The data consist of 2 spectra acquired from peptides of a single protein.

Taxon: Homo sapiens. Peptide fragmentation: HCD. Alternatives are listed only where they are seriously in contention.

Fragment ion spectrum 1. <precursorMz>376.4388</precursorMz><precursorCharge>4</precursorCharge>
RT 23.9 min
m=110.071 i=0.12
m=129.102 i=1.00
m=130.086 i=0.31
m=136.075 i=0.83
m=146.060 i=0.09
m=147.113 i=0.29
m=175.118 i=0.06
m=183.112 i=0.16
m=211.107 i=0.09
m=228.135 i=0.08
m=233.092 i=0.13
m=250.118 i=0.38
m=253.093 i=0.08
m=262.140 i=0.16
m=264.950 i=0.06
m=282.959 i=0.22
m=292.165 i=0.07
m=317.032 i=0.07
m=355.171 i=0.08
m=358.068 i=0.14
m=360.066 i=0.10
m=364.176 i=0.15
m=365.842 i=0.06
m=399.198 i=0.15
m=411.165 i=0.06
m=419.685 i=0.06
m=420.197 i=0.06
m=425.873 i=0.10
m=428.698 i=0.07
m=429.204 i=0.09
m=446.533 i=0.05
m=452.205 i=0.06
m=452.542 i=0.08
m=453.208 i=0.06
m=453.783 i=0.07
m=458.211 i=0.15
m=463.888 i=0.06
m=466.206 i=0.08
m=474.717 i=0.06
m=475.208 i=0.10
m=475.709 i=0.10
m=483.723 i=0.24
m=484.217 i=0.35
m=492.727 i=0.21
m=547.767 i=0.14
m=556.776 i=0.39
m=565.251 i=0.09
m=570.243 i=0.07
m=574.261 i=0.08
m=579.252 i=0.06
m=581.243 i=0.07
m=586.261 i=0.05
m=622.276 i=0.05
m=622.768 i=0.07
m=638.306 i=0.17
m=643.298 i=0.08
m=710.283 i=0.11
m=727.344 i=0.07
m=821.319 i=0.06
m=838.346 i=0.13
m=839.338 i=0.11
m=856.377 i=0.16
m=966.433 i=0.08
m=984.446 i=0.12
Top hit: LNYKQEGRDHDK - 0.99
Ion assignments: y1-H2O 129.10, immonium Y 136.08, y9++ 556.78, y8-NH3++ 484.22, y1-NH3 130.09, y1 147.11, y8-H2O++ 483.72, y8++ 492.73, y10++ 638.31, y2 262.14, y3 399.20, y6++ 364.18, y9-H2O++ 547.77, immonium H 110.07, y8 984.45, y10+++ 425.87, b2-NH3 211.11, internal DH 253.09, y6-H2O++ 355.17, y8-H2O 966.43, b2 228.14, y7++ 428.70, y6 727.34, internal YK 292.17, y11+++ 463.89

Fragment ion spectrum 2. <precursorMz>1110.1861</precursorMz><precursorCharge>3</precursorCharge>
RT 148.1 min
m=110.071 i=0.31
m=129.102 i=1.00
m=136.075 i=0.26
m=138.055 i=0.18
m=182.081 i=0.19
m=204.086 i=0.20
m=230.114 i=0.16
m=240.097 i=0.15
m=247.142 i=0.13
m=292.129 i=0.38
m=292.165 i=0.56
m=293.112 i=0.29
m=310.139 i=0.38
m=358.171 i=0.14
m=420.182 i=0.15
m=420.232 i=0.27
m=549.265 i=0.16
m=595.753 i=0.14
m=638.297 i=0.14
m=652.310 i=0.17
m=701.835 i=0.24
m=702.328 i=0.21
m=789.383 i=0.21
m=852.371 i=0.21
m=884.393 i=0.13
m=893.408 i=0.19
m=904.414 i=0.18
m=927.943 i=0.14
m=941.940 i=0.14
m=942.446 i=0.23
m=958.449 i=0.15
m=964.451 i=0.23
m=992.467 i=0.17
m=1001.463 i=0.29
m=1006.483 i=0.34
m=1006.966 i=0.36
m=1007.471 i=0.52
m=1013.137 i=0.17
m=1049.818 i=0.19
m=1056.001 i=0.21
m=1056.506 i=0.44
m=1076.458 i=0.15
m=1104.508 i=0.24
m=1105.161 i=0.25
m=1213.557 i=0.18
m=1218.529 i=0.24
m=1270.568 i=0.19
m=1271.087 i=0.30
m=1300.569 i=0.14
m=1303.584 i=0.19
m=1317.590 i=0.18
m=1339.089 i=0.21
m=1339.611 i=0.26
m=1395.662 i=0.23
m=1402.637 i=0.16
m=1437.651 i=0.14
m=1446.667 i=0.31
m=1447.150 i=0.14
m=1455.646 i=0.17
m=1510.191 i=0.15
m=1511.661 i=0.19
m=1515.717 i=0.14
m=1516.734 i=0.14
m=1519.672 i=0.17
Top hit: YKQESSESHNIVITEHEVAQDDHLTQQY - 0.99
Ion assignments: b2 292.17, b18++ isotope 1056.51, y2-H2O 292.13, y2 310.14, b17++ 1006.48, y12 1446.67, immonium H 110.07, y2-NH3 293.11, b3 420.23, immonium Y 136.08, p-NH3+++ 1104.51, y10 1218.53, b12++ 701.84, b16++ isotope 942.45, b24++ 1395.66, b7 852.37, b18++ 1056.00, b23++ 1339.09, y6 789.38, y1 182.08, b22++ 1270.57, b11 1303.58, y11 1317.59, y7 904.41, b11++ 652.31, b12 1402.64, b4 549.27, internal TQ 230.11, b26++ 1510.19, b9 1076.46, y11-NH3 1300.57, b10++ 595.75, b25-NH3++ 1437.65, b16++ 941.94, b13 1515.72, internal TQQ 358.17

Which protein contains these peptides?
Semenogelin-2 (SEMG2, Q02383).

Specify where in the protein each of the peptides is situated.
LNYKQEGRDHDK (107-118), YKQESSESHNIVITEHEVAQDDHLTQQY (546-573).

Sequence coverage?
7% coverage, from 40 of 582 residues.